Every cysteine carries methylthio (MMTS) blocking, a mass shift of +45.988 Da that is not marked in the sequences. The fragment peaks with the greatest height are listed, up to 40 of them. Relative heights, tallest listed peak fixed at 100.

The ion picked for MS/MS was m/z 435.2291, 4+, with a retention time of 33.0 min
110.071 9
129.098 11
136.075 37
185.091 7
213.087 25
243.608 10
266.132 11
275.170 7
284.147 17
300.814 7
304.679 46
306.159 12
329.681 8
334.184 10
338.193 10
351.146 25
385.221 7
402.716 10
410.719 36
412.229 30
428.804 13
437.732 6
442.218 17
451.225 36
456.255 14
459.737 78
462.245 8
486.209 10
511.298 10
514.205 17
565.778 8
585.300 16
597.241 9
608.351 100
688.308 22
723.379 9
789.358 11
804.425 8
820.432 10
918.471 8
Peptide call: KKP(ox)ADFTNPDPVHQK [0.70]
Measured neutral mass: 1736.887 Da
Peak annotations: 608.351 y5, 459.737 b8 2+, 304.679 y5 2+, 410.719 y7 2+, 451.225 b8-NH3 2+, 412.229 y3, 213.087 internal PD, 820.432 y7, 402.716 b7 2+, 511.298 y4, 723.379 y6, 110.071 H immonium, 462.245 internal PVHQ, 565.778 b10 2+, 804.425 b7, 918.471 b8, 185.091 internal P(ox)A, 275.170 y2

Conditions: The peptides come from proteins digested with trypsin. Mass spectrometer: LTQ Orbitrap Elite.